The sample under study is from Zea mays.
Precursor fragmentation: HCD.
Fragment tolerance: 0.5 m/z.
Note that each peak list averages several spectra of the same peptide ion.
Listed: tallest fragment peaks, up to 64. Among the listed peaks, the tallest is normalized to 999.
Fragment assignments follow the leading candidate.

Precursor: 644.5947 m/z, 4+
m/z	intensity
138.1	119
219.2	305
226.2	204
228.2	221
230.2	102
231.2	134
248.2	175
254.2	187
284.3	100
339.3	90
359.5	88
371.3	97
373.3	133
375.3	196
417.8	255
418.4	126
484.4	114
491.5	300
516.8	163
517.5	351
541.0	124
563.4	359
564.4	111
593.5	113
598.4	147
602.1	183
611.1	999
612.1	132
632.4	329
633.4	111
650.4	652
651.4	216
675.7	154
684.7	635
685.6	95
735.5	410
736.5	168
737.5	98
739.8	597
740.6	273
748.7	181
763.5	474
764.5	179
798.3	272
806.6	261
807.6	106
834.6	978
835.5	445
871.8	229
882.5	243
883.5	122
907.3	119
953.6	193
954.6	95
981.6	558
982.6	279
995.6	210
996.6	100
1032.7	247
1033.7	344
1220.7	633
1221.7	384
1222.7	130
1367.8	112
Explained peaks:
| m/z | ion |
|---|---|
| 284.3 | y2 |
| 371.3 | y3 |
| 484.4 | y4 |
| 598.4 | y5 |
| 735.5 | y6 |
| 882.5 | y7 |
| 995.6 | y8 |
| 1220.7 | y10 |
| 611.1 | y10++ |
| 1367.8 | y11 |
| 684.7 | y11++ |
| 748.7 | y12++ |
| 798.3 | y13++ |
| 871.8 | y14++ |
| 907.3 | y15++ |
| 254.2 | b2 |
| 563.4 | b5 |
| 650.4 | b6 |
| 763.5 | b7 |
| 834.6 | b8 |
| 417.8 | b8++ |
| 981.6 | b9 |
| 491.5 | b9++ |
| 541.0 | b10++ |
| 632.4 | b6-H2O |
| 226.2 | a2 |
| 806.6 | a8 |
| 953.6 | a9 |
| 564.4 | b5 isotope |
| 651.4 | b6 isotope |
| 736.5 | y6 isotope |
| 764.5 | b7 isotope |
| 835.5 | b8 isotope |
| 883.5 | y7 isotope |
| 982.6 | b9 isotope |
| 996.6 | y8 isotope |
| 1221.7 | y10 isotope |
Peptide candidates:
- RPPPDSLAFVQFPQLFHNLSHK (0.99)
Elemental formula: C121H179N33O30; Calculated mass: 2574.3496 Da; Bond coverage: 16 of 21; Order not fixed by the main ion series: R1-P2, P3-D5, P13-Q14, H21-K22